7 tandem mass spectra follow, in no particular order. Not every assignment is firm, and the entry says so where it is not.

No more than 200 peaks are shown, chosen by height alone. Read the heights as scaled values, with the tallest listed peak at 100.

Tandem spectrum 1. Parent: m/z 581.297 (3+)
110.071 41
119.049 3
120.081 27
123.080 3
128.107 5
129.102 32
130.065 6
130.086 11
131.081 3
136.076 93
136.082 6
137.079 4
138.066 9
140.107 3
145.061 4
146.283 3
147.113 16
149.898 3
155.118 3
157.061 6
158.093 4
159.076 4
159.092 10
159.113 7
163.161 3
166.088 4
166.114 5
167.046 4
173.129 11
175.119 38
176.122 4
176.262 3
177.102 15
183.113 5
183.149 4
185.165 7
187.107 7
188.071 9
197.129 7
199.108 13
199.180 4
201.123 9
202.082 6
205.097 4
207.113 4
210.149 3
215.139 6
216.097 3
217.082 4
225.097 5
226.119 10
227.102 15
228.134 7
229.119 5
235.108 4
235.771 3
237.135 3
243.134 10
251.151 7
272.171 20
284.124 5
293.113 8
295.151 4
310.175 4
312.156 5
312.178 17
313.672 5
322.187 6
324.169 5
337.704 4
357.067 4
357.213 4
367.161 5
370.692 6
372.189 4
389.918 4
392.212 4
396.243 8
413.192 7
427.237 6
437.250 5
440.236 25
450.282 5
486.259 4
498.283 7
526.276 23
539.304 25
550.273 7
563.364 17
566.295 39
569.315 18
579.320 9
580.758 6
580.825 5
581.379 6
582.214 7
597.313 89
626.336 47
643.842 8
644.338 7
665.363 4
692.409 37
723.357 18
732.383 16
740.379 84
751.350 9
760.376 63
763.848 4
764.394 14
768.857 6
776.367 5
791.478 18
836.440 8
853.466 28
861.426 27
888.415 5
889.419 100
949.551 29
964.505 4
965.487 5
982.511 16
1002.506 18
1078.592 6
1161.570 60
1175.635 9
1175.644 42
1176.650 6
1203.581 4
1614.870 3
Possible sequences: unknown
Neutral mass: 1740.869 Da

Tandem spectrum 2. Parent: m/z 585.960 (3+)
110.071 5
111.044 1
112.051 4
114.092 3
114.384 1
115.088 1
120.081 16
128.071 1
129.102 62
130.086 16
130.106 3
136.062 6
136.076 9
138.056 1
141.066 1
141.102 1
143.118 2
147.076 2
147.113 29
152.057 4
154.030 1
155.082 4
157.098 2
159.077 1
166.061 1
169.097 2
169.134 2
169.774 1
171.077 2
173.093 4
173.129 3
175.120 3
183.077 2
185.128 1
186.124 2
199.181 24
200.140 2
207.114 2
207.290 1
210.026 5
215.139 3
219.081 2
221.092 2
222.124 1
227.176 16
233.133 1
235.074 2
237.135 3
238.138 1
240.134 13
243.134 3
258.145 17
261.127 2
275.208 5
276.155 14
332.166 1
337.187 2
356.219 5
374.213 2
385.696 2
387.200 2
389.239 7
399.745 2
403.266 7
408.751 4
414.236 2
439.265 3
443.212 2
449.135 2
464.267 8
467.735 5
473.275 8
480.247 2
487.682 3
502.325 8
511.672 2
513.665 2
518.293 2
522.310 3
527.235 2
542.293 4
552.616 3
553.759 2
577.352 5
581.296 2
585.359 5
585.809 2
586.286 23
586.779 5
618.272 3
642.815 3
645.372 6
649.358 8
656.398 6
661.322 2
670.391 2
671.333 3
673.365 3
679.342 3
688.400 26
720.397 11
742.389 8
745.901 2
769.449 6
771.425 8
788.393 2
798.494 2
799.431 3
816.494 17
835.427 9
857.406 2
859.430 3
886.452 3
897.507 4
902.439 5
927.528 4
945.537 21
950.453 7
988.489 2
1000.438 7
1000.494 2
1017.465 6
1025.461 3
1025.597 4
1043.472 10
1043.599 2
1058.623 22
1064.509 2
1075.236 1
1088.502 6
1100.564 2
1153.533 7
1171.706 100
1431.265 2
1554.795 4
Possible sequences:
1. EAKKSFNDDAM[Oxidation]LIEK as its M+1 isotope - 99%
Matched intensity: 34%
Neutral mass: 1754.858 Da (M+1 peak)
Fragment annotation: 129.102 y1-H2O; 147.113 y1; 258.145 y2-H2O; 120.081 imm F; 130.086 y1-NH3; 276.155 y2; 720.397 y6; 835.427 y7; 771.425 y7-CH4SO; 502.325 y4; 649.358 y5; 389.239 y3; 950.453 y8; 1017.465 b9-H2O; 1088.502 b10-H2O; 656.398 y6-CH4SO; 585.359 y5-CH4SO; 902.439 b8-H2O; 356.219 int LIE; 173.093 a2; 1554.795 y13; 439.265 b4-H2O; 618.272 b11-H2O²⁺; 673.365 b6-H2O; 886.452 y8-CH4SO; 130.106 y1-H2O M+1; 183.077 b2-H2O; 553.759 b10²⁺; 1000.494 y9-CH4SO; 337.187 b6-H2O²⁺; 449.135 int DDAM[Oxidation]; 788.393 b7-NH3; 374.213 int M[Oxidation]LI; 332.166 int AM[Oxidation]L

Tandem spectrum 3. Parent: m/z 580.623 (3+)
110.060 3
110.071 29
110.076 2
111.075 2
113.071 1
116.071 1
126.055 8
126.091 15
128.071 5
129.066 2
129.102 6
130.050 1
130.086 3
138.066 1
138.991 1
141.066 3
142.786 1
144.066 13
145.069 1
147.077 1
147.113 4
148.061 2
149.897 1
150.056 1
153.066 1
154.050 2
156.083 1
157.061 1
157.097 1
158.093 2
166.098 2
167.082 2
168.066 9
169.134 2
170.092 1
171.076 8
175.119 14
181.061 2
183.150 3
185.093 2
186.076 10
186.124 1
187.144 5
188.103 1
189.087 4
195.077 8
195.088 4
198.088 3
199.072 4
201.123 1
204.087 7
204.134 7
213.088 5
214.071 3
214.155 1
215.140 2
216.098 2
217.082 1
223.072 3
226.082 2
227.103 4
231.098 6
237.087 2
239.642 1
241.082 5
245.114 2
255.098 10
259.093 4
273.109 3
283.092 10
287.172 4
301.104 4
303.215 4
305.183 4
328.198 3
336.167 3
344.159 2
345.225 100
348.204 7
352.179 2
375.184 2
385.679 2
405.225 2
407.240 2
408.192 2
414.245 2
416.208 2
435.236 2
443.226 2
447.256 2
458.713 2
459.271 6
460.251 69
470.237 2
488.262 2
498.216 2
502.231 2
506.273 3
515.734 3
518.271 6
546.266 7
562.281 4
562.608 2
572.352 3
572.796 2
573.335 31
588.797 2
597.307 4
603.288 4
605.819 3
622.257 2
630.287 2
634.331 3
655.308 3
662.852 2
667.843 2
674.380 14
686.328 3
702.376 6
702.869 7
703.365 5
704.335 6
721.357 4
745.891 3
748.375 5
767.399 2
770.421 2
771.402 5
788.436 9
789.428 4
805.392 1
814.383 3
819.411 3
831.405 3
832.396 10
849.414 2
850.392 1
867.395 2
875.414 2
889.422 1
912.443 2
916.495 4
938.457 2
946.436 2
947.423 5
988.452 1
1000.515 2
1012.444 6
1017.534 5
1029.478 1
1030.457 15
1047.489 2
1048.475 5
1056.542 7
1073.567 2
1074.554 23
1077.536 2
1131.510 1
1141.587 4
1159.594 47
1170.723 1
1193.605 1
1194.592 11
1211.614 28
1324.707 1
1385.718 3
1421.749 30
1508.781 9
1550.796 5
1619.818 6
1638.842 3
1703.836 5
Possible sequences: not identified
Neutral mass: 1738.847 Da

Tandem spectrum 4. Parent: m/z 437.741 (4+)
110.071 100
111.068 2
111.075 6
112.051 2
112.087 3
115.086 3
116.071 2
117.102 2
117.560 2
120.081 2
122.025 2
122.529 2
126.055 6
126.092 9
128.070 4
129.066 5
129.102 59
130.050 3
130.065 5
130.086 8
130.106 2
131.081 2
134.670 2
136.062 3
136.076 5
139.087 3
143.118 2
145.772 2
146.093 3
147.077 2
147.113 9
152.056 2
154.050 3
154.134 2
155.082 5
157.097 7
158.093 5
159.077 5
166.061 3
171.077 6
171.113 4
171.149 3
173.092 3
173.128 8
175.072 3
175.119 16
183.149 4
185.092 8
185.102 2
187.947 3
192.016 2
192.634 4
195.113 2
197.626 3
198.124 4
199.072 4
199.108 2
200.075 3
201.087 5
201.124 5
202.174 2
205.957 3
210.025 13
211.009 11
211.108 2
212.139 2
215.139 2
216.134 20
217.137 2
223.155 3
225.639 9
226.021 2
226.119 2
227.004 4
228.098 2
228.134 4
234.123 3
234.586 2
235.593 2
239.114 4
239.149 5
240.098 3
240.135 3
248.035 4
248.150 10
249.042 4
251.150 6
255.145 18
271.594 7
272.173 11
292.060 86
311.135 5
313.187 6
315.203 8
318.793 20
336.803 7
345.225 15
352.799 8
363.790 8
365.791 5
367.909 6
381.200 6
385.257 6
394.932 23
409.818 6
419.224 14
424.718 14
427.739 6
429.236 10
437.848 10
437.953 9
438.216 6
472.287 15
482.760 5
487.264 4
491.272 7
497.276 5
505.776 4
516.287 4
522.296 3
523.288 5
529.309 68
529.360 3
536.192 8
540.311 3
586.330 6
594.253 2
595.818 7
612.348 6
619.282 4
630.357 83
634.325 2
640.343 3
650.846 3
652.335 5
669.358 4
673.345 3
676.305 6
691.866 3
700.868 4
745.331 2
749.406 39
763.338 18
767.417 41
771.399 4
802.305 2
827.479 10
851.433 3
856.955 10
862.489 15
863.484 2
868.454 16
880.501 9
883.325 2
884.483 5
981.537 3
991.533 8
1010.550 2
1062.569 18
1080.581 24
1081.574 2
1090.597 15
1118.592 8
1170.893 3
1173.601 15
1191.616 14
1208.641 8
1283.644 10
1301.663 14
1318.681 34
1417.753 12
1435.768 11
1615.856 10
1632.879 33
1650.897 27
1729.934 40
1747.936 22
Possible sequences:
1. PSKVQQAELHTGSLPR - 99%
Matched intensity: 51%
Neutral mass: 1746.935 Da
Fragment annotation: 110.071 imm H; 630.357 y6; 529.309 y5; 767.417 y7; 749.406 y7-H2O; 1318.681 y12-H2O; 1632.879 y15-H2O; 1650.897 y15; 1080.581 y10; 1747.936 prec; 216.134 int SK; 1062.569 y10-H2O; 255.145 y2-NH3; 868.454 b8; 175.119 y1; 1090.597 a10; 472.287 y4; 862.489 y8-H2O; 1191.616 y11-NH3; 1417.753 y13-H2O; 272.173 y2; 1435.768 y13; 880.501 y8; 173.128 int SL-CO; 991.533 y9-H2O; 185.092 b2; 1118.592 b10; 315.203 int SKV; 1208.641 y11; 157.097 b3²⁺; 595.818 y11-H2O²⁺; 491.272 b9²⁺; 111.075 imm H M+1; 385.257 y3; 612.348 y6-H2O; 313.187 b3; 251.150 int LH; 201.087 int AE; 201.124 int SL; 159.077 int TG; 158.093 y1-NH3; 482.760 b9-NH3²⁺; 523.288 b5-NH3; 228.134 y4-NH3²⁺; 198.124 int SK-H2O; 239.114 int HT; 112.087 imm R-NH3; 173.092 int AE-CO; 851.433 b8-NH3; 197.626 b4-H2O²⁺; 981.537 b9; 540.311 b5; 673.345 b13-H2O²⁺; 223.155 int LH-CO; 217.137 int SK M+1; 131.081 int TG-CO

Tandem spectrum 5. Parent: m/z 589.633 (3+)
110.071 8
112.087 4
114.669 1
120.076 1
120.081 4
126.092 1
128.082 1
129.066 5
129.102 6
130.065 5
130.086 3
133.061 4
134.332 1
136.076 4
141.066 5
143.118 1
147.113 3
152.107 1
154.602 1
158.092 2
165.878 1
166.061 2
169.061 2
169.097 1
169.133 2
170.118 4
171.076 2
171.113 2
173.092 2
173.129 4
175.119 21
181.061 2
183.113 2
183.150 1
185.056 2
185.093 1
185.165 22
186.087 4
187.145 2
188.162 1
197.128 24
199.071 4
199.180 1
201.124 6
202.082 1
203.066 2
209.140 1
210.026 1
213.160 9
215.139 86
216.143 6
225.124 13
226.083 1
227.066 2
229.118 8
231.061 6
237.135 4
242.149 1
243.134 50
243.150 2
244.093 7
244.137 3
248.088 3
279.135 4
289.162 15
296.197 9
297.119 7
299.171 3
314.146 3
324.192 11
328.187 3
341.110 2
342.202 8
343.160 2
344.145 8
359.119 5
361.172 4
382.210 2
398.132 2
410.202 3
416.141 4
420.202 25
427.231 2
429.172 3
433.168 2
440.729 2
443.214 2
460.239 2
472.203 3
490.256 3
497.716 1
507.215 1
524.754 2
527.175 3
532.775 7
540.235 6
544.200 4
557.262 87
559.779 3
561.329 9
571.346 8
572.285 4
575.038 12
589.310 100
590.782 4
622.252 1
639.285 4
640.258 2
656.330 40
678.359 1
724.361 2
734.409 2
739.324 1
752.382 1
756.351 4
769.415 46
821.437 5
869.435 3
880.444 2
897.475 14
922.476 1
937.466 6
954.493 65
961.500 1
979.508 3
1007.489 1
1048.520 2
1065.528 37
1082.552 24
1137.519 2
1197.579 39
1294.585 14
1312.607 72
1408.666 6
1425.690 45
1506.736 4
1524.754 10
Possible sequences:
1. ELVLDDQGQLVHMNR - 99%
Matched intensity: 71%
Neutral mass: 1765.877 Da
Fragment annotation: 557.262 y4; 215.139 a2; 1312.607 y11; 954.493 y8; 243.134 b2; 769.415 y6; 1425.690 y12; 656.330 y5; 1197.579 y10; 1065.528 y9-NH3; 420.202 y3; 1082.552 y9; 185.165 int LV-CO; 175.119 y1; 289.162 y2; 897.475 y7; 1294.585 y11-H2O; 225.124 b2-H2O; 324.192 b3-H2O; 1524.754 y13; 213.160 int LV; 342.202 b3; 110.071 imm H; 229.118 int LD; 344.145 int LDD; 244.093 int DQ; 1408.666 y12-NH3; 937.466 y8-NH3; 231.061 int DD; 201.124 int LD-CO; 216.143 a2 M+1; 540.235 y4-NH3; 359.119 int DDQ; 279.135 y4²⁺; 237.135 int VH; 186.087 int QG; 1506.736 y13-H2O; 416.141 int DDQG; 112.087 imm R-NH3; 244.137 b2 M+1; 299.171 int GQL; 472.203 int LDDQ; 328.187 int VLD; 314.146 int QGQ; 429.172 int DQGQ; 443.214 int VLDD; 203.066 int DD-CO; 440.729 y7-NH3²⁺; 880.444 y7-NH3; 427.231 int QGQL; 158.092 y1-NH3; 752.382 y6-NH3; 242.149 int QL; 209.140 int VH-CO

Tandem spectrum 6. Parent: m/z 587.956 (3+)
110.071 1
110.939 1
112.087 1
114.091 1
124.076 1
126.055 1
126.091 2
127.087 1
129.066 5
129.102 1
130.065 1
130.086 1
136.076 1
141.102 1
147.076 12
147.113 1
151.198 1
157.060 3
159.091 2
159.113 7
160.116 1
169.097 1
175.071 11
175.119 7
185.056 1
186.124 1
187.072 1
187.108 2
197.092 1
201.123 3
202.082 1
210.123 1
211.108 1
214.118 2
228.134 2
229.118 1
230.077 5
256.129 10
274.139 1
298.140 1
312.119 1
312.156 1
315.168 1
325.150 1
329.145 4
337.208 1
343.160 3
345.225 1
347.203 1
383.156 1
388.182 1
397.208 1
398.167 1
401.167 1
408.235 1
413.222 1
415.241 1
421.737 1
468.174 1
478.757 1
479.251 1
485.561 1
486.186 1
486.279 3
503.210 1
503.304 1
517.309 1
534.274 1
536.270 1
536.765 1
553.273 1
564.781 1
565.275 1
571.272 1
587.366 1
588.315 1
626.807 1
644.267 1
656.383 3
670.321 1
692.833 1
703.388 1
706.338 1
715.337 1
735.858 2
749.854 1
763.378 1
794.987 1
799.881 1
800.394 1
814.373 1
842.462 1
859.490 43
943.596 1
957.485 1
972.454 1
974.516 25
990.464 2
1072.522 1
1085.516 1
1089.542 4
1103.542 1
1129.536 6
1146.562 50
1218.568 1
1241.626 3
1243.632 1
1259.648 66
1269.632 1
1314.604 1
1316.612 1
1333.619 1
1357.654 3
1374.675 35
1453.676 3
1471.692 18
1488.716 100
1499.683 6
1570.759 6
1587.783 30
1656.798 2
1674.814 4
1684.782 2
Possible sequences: unknown
Neutral mass: 1760.846 Da

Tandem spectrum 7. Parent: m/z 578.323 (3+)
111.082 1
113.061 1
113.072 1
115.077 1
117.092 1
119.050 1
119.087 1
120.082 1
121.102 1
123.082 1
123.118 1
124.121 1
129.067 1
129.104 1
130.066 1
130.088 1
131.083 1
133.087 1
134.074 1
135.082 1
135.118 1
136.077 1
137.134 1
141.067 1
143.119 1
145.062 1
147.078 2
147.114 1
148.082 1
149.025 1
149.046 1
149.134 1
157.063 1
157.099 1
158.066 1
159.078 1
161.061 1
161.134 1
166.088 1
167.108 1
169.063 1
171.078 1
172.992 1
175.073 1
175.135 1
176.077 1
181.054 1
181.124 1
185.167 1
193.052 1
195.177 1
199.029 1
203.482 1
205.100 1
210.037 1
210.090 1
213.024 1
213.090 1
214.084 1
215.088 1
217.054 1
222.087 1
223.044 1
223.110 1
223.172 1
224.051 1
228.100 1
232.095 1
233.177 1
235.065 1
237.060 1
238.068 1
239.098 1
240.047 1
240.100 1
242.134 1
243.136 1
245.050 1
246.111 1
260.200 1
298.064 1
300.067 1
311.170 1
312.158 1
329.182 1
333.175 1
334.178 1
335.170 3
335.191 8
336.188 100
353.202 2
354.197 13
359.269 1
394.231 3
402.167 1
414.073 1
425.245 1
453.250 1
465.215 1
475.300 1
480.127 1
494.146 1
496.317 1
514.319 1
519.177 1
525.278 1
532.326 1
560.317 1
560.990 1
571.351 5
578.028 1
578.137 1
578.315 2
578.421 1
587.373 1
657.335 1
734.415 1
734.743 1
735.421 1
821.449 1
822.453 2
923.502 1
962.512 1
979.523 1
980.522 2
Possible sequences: no peptide assigned
Neutral mass: 1731.947 Da

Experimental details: The sample was taken from Homo sapiens. Digest: trypsin. Spectra were acquired on Orbitrap Exploris 480. Charge deconvolution was applied to those fragments whose charge was readable.